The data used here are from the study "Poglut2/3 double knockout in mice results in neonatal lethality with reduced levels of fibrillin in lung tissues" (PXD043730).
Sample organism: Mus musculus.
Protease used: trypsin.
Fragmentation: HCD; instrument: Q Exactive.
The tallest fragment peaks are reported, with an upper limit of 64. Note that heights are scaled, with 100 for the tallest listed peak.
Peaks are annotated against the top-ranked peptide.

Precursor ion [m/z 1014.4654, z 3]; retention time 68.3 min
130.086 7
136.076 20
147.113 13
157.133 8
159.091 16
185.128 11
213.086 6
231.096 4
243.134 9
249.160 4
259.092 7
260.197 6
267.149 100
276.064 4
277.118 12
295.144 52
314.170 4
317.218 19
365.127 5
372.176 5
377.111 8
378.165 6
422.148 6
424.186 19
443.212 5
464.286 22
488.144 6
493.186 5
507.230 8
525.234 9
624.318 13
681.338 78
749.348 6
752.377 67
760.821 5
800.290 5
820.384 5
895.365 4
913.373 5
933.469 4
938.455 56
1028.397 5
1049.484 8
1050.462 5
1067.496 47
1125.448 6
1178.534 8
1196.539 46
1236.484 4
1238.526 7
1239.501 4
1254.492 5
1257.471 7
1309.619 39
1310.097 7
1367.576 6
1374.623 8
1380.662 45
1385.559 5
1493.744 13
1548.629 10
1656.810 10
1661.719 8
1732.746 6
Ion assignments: y1 +K (147.113), y2 +I (260.197), y3 +G (317.218), y4 +F (464.286), y5 +C[Carbamidomethyl] (624.318), y6 +G (681.338), y7 +A (752.377), y8 +W (938.455), y9 +E (1067.496), y10 +E (1196.539), y11 +L (1309.619), y12 +A (1380.662), y13 +I (1493.744), y14 +Y (1656.810), b2 +FF (295.144), b3 +E (424.186), b4 +T (525.234), b6 +C[Carbamidomethyl]D (800.290), b7 +L (913.373), b8 +D (1028.397), b10 +ND (1257.471), b11 +K (1385.559), b12 +Y (1548.629), b13 +I (1661.719), b14 +A (1732.746), y1-NH3 (130.086), y9-H2O (1049.484), y9-NH3 (1050.462), y10-H2O (1178.534), b7-H2O (895.365), a2 (267.149), IA-CO internal (157.133), IA internal (185.128), ET-H2O internal (213.086), ET internal (231.096), LE internal (243.134), EE internal (259.092), C[Carbamidomethyl]D internal (276.064), FE internal (277.118), ALE internal (314.170), GC[Carbamidomethyl]F internal (365.127), LEE internal (372.176), TC[Carbamidomethyl]D internal (377.111), FET internal (378.165), GC[Carbamidomethyl]FG internal (422.148), ALEE internal (443.212), Y immonium (136.076), W immonium (159.091)
Possible peptides:
#1 FFETC[Carbamidomethyl]DLDNDKYIALEEWAGC[Carbamidomethyl]FGIK (confidence 0.99)
Calculated mass: 3040.3623 Da
Mass error: +4.0 ppm
Share of listed intensity explained: 91%
Bond coverage: 21 of 24
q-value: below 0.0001
Organism: Mus musculus
Measured neutral mass: 3040.374 Da
Order taken from the database: C5-D6, N9-D10